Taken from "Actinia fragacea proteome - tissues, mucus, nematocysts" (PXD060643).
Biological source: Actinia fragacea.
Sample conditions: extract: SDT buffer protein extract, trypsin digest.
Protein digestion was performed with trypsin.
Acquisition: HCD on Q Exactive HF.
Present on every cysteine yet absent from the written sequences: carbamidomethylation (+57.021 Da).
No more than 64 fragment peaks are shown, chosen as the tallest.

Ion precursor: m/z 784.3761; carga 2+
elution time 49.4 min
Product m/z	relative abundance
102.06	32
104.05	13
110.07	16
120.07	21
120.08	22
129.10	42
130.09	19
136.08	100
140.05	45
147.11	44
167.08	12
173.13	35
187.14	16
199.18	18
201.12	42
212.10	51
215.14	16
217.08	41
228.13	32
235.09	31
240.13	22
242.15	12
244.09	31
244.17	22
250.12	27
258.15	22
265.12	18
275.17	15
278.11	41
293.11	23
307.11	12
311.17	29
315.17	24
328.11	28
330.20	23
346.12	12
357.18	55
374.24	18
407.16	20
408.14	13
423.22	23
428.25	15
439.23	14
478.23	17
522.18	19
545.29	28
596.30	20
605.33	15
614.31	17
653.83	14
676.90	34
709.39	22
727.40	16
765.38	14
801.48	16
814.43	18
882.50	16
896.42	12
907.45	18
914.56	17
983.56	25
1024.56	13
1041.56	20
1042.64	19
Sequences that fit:
1. EKDQILSINYEDT 0.99
Molecular formula: C67H106N16O27; Calculated monoisotopic mass: 1566.7413 Da; Error: -2.3 ppm; Explained intensity: 36%; Bond coverage: 7 of 12; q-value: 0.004; Protein: PDZ and LIM domain protein 5-like isoform X1 (LOC116308055, A0A6P8J2Q6); Observed mass: 1566.738 Da; Specificity: one end was not made by the enzyme
Explained peaks: 102.06 is a1, 120.07 is y1, 136.08 is imm(Y), 217.08 is y2-H2O, 235.09 is y2, 240.13 is b2-H2O, 258.15 is b2, 315.17 is int SIN, 346.12 is y3-H2O, 357.18 is int DQI, 407.16 is int NYE, 408.14 is int YED, 428.25 is int LSIN, 478.23 is int SINY, 522.18 is int NYED, 596.30 is b5-H2O, 614.31 is b5, 709.39 is b6-H2O, 727.40 is b6, 814.43 is b7, 1041.56 is b9